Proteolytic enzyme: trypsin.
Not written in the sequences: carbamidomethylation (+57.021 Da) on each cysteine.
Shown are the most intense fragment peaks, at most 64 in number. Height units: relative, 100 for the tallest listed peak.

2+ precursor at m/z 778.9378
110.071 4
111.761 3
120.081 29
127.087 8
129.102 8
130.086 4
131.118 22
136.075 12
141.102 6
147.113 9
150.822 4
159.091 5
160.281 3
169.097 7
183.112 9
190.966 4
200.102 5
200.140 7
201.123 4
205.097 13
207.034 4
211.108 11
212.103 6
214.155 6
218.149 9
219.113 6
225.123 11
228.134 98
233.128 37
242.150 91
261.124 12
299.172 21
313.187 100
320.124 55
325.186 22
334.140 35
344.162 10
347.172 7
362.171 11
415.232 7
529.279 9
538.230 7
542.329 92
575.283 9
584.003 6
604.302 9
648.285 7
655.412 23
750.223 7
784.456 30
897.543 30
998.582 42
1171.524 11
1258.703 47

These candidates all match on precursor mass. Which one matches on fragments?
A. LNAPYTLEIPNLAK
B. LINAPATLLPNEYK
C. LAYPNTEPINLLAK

Answer A: LNAPYTLEIPNLAK. Matched b and y fragment ions: 10 for A, 1 for B and 4 for C.

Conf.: confident
Peaks accounted for: 129.102 (y1-H2O), 130.086 (y1-NH3), 136.075 (Y immonium), 141.102 (internal AP-CO), 147.113 (y1), 169.097 (internal AP), 200.140 (a2), 201.123 (y2-NH3), 211.108 (b2-NH3), 212.103 (internal PN), 218.149 (y2), 228.134 (b2), 233.128 (internal PY-CO), 261.124 (internal PY), 299.172 (b3), 325.186 (internal IPN), 344.162 (internal PYT-H2O), 362.171 (internal PYT), 542.329 (y5), 655.412 (y6), 784.456 (y7), 897.543 (y8), 998.582 (y9), 1258.703 (y11)